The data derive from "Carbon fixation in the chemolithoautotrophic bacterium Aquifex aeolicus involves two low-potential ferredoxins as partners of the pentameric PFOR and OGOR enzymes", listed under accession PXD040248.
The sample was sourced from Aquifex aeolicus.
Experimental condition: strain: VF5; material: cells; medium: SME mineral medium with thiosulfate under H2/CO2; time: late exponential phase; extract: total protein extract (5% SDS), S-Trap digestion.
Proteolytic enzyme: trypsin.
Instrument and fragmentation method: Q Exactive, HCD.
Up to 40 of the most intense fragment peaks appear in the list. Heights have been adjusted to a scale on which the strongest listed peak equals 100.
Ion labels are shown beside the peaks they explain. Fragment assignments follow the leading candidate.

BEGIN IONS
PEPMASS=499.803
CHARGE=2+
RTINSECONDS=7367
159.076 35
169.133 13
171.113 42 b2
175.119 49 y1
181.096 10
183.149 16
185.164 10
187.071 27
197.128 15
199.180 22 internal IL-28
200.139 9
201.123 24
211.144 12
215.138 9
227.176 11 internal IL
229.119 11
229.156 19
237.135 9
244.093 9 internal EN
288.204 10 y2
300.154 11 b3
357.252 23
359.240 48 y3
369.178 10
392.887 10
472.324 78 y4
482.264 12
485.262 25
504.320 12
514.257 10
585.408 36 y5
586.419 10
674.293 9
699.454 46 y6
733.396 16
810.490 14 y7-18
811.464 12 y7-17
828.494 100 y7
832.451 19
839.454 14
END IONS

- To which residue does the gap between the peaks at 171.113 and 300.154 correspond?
  A gap of 129.041 fits glutamate (E), residue mass 129.043.

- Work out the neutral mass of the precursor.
  It is 997.591 Da, since (m/z − 1.00728) × 2 gives that value.

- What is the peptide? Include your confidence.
  GIENILALR, probability 0.99

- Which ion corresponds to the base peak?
  mz=828.494; ion=y7; description=the last 7 residues (ENILALR), charge 1+

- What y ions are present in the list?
  y1, y2, y3, y4, y5, y6 and y7.

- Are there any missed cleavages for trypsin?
  No missed sites.

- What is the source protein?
  5,10-methylenetetrahydrofolate reductase (metF, O67422), residues 99 to 107.